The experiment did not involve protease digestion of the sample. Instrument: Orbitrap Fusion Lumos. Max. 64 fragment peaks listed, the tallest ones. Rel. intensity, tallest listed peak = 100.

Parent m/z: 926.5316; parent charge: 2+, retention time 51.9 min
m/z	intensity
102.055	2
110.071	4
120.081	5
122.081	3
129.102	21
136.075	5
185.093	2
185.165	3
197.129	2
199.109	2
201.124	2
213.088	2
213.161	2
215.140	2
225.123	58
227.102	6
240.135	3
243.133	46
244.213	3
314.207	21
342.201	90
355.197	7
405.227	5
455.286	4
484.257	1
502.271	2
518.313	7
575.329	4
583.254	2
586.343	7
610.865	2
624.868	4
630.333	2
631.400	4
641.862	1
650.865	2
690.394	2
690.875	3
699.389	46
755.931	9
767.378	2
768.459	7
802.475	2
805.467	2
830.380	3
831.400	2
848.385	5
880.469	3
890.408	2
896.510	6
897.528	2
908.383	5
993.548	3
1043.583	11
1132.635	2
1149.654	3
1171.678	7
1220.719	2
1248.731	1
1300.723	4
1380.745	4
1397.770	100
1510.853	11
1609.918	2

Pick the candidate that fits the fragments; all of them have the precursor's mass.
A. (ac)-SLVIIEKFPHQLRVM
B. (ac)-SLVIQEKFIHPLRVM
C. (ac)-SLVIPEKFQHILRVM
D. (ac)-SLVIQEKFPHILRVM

Best fit: C
The counts of b and y ions that match are 13 for A, 12 for B, 20 for C and 14 for D.

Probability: 99%
Annotation: 1397.770 y11, 342.201 b3, 225.123 b2-H2O, 699.389 y11++, 243.133 b2, 314.207 a3, 1510.853 y12, 1043.583 y8, 755.931 y12++, 1171.678 y9, 768.459 y6, 355.197 int. PEK, 586.343 y9++, 518.313 y4, 896.510 y7, 227.102 int. PE, 120.081 imm. F, 405.227 y3, 455.286 b4, 110.071 imm. H, 1300.723 y10, 631.400 y5, 1380.745 y11-NH3, 185.165 int. LV-CO, 690.875 y11-NH3++, 802.475 b13++, 215.140 a2, 199.109 int. PE-CO, 102.055 a1, 213.161 int. LV, 805.467 y13++, 1609.918 y13, 690.394 y11-H2O++, 650.865 y10++, 641.862 y10-H2O++